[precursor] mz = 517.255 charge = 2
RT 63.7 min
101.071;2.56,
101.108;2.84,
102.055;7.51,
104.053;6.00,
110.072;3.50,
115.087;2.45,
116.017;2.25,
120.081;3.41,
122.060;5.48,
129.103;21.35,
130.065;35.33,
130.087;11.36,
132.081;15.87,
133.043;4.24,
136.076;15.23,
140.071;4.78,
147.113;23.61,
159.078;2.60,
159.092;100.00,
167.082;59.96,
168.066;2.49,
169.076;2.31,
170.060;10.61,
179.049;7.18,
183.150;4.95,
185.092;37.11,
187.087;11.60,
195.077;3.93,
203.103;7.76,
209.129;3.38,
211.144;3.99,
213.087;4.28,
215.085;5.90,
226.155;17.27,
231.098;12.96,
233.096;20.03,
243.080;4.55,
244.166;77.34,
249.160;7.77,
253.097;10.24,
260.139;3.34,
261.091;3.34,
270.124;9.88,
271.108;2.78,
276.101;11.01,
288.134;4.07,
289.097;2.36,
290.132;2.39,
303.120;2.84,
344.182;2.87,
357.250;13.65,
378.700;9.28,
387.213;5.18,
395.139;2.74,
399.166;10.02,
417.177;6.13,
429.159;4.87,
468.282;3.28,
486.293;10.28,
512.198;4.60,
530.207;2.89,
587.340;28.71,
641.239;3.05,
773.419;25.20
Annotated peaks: 147.113 y1 +K, 244.166 y2 +P, 357.250 y3 +L, 486.293 y4 +E, 587.340 y5 +T, 773.419 y6 +W, 387.213 y6²⁺, 261.091 b2 +EM, 129.103 y1-H2O, 130.087 y1-NH3, 226.155 y2-H2O, 468.282 y4-H2O, 378.700 y6-NH3²⁺, 243.080 b2-H2O, 429.159 b3-H2O, 530.207 b4-H2O, 102.055 a1, 233.096 a2, 183.150 internal LP-CO, 203.103 internal TE-CO, 211.144 internal LP, 213.087 internal TE-H2O, 231.098 internal TE, 260.139 internal WT-CO, 270.124 internal WT-H2O, 288.134 internal WT, 344.182 internal TEL, 399.166 internal WTE-H2O, 417.177 internal WTE, 101.108 K immonium, 104.053 M immonium, 159.092 W immonium
Call: EMWTELPK
Conf.: 99%
Runners-up: nothing close
PTMs: none
Explained intensity: 62%
Bond coverage: 6 of 7
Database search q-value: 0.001
Protein match: Small nuclear ribonucleoprotein Sm D2 (bma-snr-4, A0A0H5SL87)
Residues: 72-79
Observed mass: 1032.495 Da
Residues whose order the peaks leave open: E1-M2

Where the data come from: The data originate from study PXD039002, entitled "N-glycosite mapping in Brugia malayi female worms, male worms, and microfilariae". Organism(s): Brugia malayi. Enzyme: trypsin. Mass spectrometer: Q Exactive. Fragmentation method: HCD.